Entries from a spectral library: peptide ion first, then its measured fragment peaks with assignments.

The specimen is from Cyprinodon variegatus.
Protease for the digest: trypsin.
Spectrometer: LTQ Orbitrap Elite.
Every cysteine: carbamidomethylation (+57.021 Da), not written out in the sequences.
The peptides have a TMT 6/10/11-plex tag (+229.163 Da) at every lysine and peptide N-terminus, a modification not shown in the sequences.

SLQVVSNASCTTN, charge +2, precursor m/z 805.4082
101.071;7.4 (Q immonium)
110.071;31.9
133.043;7.0 (C(cam) immonium)
133.061;14.2 (y1)
171.150;13.4
188.160;7.5
199.144;25.8
202.083;12.3
203.103;7.5
213.087;8.7
230.170;60.4 (whole tag)
234.090;10.4
234.109;10.4 (y2)
251.248;72.5
255.249;72.0
255.261;98.2
257.255;27.9
257.268;31.1
259.275;31.0
261.092;15.2
263.115;11.3
266.126;9.5
273.120;12.0 (int(SNA))
280.110;7.2
281.125;14.2
299.136;11.5
312.157;15.3
317.202;18.9 (b1)
376.277;17.7
402.293;12.9 (a2)
409.184;10.1
429.089;34.4
430.288;15.5 (b2)
459.229;7.3
473.329;54.6
511.229;9.6
530.353;12.8 (a3)
558.345;100.0 (b3)
629.420;14.8 (a4)
642.494;9.2
657.414;83.1 (b4)
700.421;6.8
728.414;12.5
756.480;50.5 (b5)
786.488;7.3
825.502;12.1 (b6-18)
843.508;14.3 (b6)
845.231;7.4
884.554;8.3
903.488;6.8
932.800;7.2
939.542;8.9 (b7-18)
940.490;36.9
957.552;17.2 (b7)
983.378;7.3
1053.927;7.6
1145.079;9.1
1290.587;8.8
1409.314;9.1
1453.801;9.2
1454.820;29.6
1456.848;15.8
1485.435;12.7
1540.893;8.6
Confidence: firm, 99%